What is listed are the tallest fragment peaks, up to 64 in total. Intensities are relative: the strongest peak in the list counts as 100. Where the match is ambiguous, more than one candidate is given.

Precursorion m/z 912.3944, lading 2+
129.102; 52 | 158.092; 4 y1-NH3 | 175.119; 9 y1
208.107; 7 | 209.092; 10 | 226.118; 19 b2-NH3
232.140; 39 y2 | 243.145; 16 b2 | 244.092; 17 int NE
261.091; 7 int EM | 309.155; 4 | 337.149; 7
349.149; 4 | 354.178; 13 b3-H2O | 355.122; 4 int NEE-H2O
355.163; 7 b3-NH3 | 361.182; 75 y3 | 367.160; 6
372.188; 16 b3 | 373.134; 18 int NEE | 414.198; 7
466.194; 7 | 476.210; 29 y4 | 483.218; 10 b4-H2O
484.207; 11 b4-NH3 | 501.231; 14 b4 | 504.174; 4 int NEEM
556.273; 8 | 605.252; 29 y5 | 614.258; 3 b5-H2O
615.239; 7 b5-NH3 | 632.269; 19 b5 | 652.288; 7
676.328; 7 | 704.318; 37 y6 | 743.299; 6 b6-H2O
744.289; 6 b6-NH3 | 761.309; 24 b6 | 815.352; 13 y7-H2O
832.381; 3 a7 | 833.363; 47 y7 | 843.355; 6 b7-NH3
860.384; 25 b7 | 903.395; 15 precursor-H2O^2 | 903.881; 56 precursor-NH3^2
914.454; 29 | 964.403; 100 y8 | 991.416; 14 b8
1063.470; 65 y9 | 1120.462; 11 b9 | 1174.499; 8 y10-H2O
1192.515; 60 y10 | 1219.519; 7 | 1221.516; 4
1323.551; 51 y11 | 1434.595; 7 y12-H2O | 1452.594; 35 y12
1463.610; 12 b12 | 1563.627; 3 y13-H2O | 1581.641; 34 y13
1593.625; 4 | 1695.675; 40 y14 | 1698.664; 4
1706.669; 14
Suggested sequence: KNEEMEVMEVEDEGR (prob. 0.99)
Theoretical neutral mass: 1822.7713 Da
Bond coverage: 14 of 14
Species: Homo sapiens
Measured neutral mass: 1822.774 Da
Order not shown by the fragments: none

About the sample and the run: Sample from Homo sapiens. Recorded for this sample: strain: LoVo. Protein digestion was performed with trypsin. Fragmentation used: HCD.